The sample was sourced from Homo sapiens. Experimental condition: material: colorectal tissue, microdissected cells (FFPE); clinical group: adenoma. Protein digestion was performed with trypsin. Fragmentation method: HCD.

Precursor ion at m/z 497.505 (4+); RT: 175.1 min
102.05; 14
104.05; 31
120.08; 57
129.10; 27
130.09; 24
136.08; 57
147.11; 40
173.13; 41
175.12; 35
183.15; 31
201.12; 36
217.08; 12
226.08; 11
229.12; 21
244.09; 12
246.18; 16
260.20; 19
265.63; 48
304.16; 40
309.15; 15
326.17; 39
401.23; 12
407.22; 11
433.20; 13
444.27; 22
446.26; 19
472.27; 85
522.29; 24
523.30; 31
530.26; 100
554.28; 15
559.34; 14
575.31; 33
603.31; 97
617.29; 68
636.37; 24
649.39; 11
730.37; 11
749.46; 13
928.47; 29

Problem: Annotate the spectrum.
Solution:
imm E	102.05
imm M	104.05
LS-CO internal	173.13
y1	175.12
LS internal	201.12
DT internal	217.08
ID internal	229.12
y4 2+	265.63
y2	304.16
y5 2+	309.15
PID internal	326.17
b3	401.23
b7 2+	407.22
y3	433.20
a4	444.27
b4	472.27
y4	530.26
PIDLD internal	554.28
a5	575.31
b5	603.31
y5	617.29
y6	730.37
b8	928.47

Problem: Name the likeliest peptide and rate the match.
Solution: RMLAMPIDLDTLSPEER (99%)

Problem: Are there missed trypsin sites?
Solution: The sequence shows 1: after R1.

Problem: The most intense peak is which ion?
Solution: At m/z 530.26: y4, corresponding to the last 4 residues (PEER), charge 1+.